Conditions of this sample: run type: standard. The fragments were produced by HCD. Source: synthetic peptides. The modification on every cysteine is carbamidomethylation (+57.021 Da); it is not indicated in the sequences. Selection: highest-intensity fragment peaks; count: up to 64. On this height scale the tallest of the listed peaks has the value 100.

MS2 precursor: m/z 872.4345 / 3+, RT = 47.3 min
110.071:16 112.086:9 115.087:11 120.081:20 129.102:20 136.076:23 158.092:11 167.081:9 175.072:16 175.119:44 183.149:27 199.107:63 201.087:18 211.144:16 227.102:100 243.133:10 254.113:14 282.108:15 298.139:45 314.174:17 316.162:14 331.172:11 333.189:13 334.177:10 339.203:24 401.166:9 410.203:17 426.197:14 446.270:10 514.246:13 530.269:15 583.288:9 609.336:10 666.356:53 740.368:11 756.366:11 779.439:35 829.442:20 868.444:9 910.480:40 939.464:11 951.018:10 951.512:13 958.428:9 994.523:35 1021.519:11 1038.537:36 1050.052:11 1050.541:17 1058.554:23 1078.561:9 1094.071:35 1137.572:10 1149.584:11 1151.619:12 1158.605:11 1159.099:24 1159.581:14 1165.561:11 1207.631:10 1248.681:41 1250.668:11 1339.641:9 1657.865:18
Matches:
#1 DSPEAQSSRPPSQPLQMLGYLSAR, 99%
Modified residues: none
Molecular formula: C111H179N33O38S
Error: +0.3 ppm
Order not fixed by the main ion series: D1-P3, S8-R9, P10-Q13, S22-A23
Matched peaks: 112.086: imm R-NH3 | 136.076: imm Y | 158.092: y1-NH3 | 175.072: a2 | 175.119: y1 | 183.149: internal-PL-CO | 199.107: internal-PE-CO | 201.087: internal-EA | 211.144: internal-PL | 227.102: internal-PE | 282.108: b3-H2O | 298.139: internal-PEA | 316.162: y3-NH3 | 331.172: internal-SSR | 333.189: y3 | 334.177: internal-LGY | 339.203: internal-QPL | 410.203: internal-PPSQ | 426.197: internal-PEAQ | 446.270: y4 | 609.336: y5 | 666.356: y6 | 779.439: y7 | 829.442: y15++ | 910.480: y8 | 951.018: y17++ | 951.512: y17++ iso1 | 958.428: b9 | 994.523: y18++ | 1021.519: y9-NH3 | 1038.537: y9 | 1050.052: y19-NH3++ | 1058.554: y19++ | 1094.071: y20++ | 1149.584: y21-H2O++ | 1151.619: y10 | 1158.605: y21++ | 1159.099: y21++ iso1 | 1248.681: y11 | 1657.865: y15